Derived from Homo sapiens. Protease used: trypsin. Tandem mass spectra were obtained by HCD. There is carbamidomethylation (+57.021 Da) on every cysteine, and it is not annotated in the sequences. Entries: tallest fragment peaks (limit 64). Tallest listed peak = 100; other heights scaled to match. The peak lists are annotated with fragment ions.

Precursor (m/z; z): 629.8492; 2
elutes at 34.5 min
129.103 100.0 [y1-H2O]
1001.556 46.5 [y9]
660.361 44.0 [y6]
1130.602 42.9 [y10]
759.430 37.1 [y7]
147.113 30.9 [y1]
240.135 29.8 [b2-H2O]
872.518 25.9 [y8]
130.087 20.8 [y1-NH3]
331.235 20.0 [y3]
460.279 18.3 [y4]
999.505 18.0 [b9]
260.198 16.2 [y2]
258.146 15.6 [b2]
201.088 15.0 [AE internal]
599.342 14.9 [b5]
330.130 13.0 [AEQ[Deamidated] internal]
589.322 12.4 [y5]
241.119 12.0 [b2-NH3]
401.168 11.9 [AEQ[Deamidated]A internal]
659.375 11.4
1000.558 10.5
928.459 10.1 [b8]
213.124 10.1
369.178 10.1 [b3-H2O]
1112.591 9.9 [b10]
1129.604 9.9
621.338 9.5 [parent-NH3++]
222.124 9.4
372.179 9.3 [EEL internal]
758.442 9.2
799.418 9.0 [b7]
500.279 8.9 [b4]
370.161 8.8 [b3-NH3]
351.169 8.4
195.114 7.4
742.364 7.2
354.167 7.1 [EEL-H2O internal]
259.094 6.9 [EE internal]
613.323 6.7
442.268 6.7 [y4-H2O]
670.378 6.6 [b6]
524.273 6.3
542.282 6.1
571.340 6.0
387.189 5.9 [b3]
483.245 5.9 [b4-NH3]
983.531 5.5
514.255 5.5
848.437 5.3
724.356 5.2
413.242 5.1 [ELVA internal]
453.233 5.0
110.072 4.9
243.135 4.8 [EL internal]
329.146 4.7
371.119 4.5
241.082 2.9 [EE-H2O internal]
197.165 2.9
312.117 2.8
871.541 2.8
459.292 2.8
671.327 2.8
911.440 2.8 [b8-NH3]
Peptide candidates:
  KEELVAEQ[Deamidated]ALK - 50%
  KEELVAEQ[Deamidated]AIK - 50%